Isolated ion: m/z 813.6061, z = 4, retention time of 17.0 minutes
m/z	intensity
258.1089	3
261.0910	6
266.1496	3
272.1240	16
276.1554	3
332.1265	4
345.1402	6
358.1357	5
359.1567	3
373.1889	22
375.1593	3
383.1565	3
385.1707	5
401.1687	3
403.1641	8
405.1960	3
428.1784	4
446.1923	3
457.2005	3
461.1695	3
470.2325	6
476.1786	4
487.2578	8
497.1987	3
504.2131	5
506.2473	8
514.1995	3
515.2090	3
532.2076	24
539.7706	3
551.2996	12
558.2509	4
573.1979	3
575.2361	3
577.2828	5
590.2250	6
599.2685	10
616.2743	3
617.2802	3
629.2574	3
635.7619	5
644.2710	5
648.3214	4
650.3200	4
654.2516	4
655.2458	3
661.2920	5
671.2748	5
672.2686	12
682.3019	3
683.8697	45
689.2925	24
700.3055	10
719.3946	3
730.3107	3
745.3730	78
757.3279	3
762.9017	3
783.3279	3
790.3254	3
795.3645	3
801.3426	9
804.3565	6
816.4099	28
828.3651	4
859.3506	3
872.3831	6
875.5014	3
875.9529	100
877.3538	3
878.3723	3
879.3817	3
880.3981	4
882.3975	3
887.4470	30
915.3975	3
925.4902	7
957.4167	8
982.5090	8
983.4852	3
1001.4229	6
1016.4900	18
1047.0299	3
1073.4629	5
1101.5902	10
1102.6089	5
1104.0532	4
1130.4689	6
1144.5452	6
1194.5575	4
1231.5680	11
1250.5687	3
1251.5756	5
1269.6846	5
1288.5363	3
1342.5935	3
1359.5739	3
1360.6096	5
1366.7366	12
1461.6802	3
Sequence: AAEMEPATAEETGAESSGATESQEAAPAATEEK
Conf.: 99%
PTMs: none; Elemental formula: C130H207N35O60S; Precursor mass error: +0.3 ppm; Share of listed intensity explained: 46%; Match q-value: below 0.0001; Protein match: Lipoprotein (MXAN_4956, Q1D2L1); Protein positions: 46-78; Taxon: Myxococcus xanthus; Order taken from the database: A1-E3, T12-G13, G18-A19, E32-K33
Annotation: int. QE at 258.1089, int. EM at 261.0910, b3 at 272.1240, y2 at 276.1554, int. AEM at 332.1265, int. ESQ at 345.1402, int. ETGA at 359.1567, y7++ at 373.1889, b4 at 403.1641, y3 at 405.1960, int. AEME at 461.1695, a5 at 504.2131, y4 at 506.2473, b5-H2O at 514.1995, b5 at 532.2076, y5 at 577.2828, int. PATAEE at 599.2685, b6 at 629.2574, y6 at 648.3214, b7 at 700.3055, y7 at 745.3730, b8-H2O at 783.3279, y16++ at 795.3645, b8 at 801.3426, y8 at 816.4099, b9 at 872.3831, y18++ at 882.3975, y9 at 887.4470, b10 at 1001.4229, y10 at 1016.4900, b11 at 1130.4689, y11 at 1144.5452, y12 at 1231.5680, b13 at 1288.5363, b14 at 1359.5739, y13 at 1360.6096, y14 at 1461.6802

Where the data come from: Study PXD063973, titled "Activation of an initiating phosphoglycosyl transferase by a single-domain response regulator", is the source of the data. Biological source: Myxococcus xanthus DK 1622. Sample details: strain: DK1622 background; material: cells. Protease: trypsin. These are HCD spectra acquired on Orbitrap Exploris 480.